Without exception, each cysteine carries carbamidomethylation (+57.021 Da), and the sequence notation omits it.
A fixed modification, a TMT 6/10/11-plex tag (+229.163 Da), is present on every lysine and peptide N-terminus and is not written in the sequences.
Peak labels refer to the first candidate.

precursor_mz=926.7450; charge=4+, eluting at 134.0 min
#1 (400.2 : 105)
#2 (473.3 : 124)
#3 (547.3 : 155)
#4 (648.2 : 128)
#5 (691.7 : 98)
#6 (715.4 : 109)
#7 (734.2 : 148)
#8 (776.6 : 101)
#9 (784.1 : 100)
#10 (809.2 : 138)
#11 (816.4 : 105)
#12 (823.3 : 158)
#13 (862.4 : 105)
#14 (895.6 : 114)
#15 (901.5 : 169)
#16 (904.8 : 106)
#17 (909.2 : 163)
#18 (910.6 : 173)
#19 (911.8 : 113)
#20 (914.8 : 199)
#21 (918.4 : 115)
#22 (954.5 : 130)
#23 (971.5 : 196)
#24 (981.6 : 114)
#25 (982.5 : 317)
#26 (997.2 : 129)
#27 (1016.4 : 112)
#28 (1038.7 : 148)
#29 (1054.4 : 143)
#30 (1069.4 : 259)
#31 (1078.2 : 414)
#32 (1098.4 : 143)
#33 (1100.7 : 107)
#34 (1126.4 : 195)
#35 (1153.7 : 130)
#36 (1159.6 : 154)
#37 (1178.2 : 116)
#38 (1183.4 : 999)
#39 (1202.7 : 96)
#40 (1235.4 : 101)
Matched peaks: y2 +PK at 473.3 | y12^2 at 1100.7 | y12^3 at 734.2 | y16^3 at 918.4 | b2 +VA at 400.2 | b3 +F at 547.3 | b6 +YGQ at 895.6 | b14^2 at 910.6 | b16^2 +KE at 1153.7 | b17^2 +Y at 1235.4 | b21^3 at 1078.2 | b14-18^2 at 901.5
Likeliest peptide: VAFYGQGFFEEEEGKEYIYKEPK - firm, 99%
Monoisotopic mass: 3702.9633 Da | Intensity explained: 28% | Protein: Dedicator of cytokinesis protein 10 (DOCK10, Q96BY6) | Precursor neutral mass: 3702.951 Da | Order taken from the database: V1-A2, Y4-Q6, F8-E11, E12-G14, K15-E16, I18-E21, P22-K23

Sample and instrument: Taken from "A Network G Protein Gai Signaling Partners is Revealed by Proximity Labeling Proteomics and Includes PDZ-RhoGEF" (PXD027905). The sample originates from Homo sapiens. Peptides were generated by digestion with trypsin. Peptides were fragmented with CID and the spectra were recorded on Orbitrap Fusion. Fragment tolerance: 0.5 m/z.